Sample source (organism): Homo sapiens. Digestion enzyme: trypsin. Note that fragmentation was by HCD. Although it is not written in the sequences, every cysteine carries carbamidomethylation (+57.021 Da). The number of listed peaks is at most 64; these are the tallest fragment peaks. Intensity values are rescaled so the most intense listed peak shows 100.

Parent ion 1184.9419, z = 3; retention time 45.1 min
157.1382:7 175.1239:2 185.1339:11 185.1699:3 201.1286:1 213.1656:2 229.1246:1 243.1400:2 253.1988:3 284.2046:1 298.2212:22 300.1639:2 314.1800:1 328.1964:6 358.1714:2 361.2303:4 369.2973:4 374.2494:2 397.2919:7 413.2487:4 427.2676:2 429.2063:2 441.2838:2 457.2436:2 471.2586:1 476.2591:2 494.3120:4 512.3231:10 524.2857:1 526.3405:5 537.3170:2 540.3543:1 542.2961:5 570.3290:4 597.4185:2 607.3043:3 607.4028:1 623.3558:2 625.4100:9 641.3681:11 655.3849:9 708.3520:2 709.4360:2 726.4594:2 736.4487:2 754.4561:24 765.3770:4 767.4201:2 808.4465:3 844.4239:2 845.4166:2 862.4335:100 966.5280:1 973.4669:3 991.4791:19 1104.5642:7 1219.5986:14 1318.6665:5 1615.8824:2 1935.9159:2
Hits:
#1 SGHTLPPLPVPGTNSTEQASVPRAM[+15.9949]AATLGAGTPPR (0.50)
#2 IGIASQALGIAQTALDCAVNYAENRM[+15.9949]AFGAPLTK with an M+1 precursor (0.10)
#3 [+43.0058]-ISVYYNEASSHKYVPRAILVDLEPGTMDSVR (0.05)
The fragments do not clearly separate these candidates.
Observed mass: 3551.804 Da
Fragment matches (first sequence): y27-NH3++ at 1318.6665